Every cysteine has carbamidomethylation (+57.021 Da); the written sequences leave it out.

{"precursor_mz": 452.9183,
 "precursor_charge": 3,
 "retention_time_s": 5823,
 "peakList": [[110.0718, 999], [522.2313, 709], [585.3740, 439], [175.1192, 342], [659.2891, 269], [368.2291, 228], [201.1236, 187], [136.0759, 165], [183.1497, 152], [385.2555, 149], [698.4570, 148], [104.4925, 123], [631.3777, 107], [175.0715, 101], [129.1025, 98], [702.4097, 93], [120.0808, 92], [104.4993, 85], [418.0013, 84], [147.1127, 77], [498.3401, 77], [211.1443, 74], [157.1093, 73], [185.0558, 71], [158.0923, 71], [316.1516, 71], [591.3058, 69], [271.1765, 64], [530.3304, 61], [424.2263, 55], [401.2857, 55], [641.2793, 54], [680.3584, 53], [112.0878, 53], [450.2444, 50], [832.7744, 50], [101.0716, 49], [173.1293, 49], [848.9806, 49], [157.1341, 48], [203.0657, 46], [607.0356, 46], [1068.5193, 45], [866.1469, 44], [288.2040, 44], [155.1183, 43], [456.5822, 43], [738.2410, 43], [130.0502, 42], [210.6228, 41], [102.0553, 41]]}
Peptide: RYSDHISLPIR (prob. 99%)
Theoretical neutral mass: 1355.7310 Da
Intensity explained: 72%
Backbone bonds with an ion: 7 of 10
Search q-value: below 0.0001
Source protein: Chaperone protein HtpG (htpG, Q7WQ31)
Protein positions: 205-215
Measured neutral mass: 1355.733 Da
Peak assignments: H immonium (110.0718), R-NH3 immonium (112.0878), Y immonium (136.0759), y1-H2O+ (157.1093), y1-NH3+ (158.0923), internal IS-CO (173.1293), internal SD-CO (175.0715), y1+ (175.1192), internal LP-CO (183.1497), internal SD-H2O (185.0558), internal IS (201.1236), internal SD (203.0657), internal LP (211.1443), y2-NH3+ (271.1765), y2+ (288.2040), y3-NH3+ (368.2291), y3+ (385.2555), y4+ (498.3401), b4+ (522.2313), y5+ (585.3740), b5-H2O+ (641.2793), b5+ (659.2891), y6+ (698.4570)

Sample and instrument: Sample source (organism): Bordetella bronchiseptica. Conditions of this sample: material: cells; medium: Stainer-Scholte medium. Digestion enzyme: trypsin. MS instrument: Q Exactive.